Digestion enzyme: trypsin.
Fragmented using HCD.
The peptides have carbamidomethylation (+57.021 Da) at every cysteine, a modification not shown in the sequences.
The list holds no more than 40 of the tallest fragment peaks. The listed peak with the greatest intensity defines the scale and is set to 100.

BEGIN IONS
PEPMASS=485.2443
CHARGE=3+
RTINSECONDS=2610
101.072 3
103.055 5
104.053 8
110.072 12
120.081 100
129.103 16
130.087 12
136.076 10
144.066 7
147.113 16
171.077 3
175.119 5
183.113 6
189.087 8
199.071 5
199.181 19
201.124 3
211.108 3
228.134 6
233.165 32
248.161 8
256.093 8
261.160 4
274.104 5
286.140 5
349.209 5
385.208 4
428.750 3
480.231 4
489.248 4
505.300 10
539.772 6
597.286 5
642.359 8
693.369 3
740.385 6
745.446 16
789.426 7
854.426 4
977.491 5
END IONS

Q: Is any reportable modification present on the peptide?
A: Nope.

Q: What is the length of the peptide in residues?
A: Length: 13 residues.

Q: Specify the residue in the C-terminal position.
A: Lysine (K)

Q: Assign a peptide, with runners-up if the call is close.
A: FIDTGMFHGVTTK
Confidence in the match: almost certain, 99%

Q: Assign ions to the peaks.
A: 147.113 is y1 +K; 248.161 is y2 +T; 349.209 is y3 +T; 505.300 is y5 +GV; 642.359 is y6 +H; 789.426 is y7 +F; 977.491 is y9 +GM; 489.248 is y9(2+); 539.772 is y10(2+) +T; 597.286 is y11(2+) +D; 261.160 is b2 +FI; 129.103 is y1-H2O; 130.087 is y1-NH3; 233.165 is a2; 183.113 is int. VT-H2O; 201.124 is int. VT; 256.093 is int. DTG-H2O; 274.104 is int. DTG; 104.053 is imm(M); 110.072 is imm(H); 120.081 is imm(F)

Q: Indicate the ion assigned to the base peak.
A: The ion observed at m/z 120.081 is imm(F). It represents the immonium ion of phenylalanine.